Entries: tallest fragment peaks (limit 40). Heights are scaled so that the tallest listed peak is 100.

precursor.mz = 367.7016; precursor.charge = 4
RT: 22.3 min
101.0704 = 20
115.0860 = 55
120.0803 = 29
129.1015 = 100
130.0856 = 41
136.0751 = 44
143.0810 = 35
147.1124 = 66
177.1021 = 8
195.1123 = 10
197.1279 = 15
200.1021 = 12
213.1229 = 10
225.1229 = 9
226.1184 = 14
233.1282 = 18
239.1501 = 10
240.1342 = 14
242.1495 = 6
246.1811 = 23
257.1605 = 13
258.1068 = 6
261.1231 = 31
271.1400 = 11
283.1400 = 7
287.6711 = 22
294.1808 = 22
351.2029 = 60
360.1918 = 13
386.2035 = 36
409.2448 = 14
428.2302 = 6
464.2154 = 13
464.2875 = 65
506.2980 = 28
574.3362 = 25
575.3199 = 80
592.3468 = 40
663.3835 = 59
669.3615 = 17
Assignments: imm Q 101.0704 | b2-H2O 2+ 120.0803 | y1-H2O 129.1015 | y1-NH3 130.0856 | imm Y 136.0751 | y1 147.1124 | b2-H2O 239.1501 | b2-NH3 240.1342 | y2 246.1811 | b2 257.1605 | PYV internal 360.1918 | b3 386.2035 | y3 409.2448 | GDKY internal 464.2154 | y4 506.2980 | y5 669.3615
Leading candidate: KQELGDKYPYVK
Est. probability: 99%
Formula: C68H106N16O20
Calculated monoisotopic mass: 1466.7769 Da
Precursor error: +0.2 ppm
Explained intensity: 43%
Bonds covered: 7 of 11
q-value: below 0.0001
Source protein: Alveolin domain containing intermediate filament IMC1 (ALV1, A0A125YFV7)

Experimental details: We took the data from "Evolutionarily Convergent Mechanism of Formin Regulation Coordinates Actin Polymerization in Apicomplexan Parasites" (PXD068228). In terms of species, the sample is from Toxoplasma gondii ME49. Conditions of this sample: strain: ME49; extract: in-gel tryptic digest. enzyme=trypsin. Data were collected on Orbitrap Eclipse.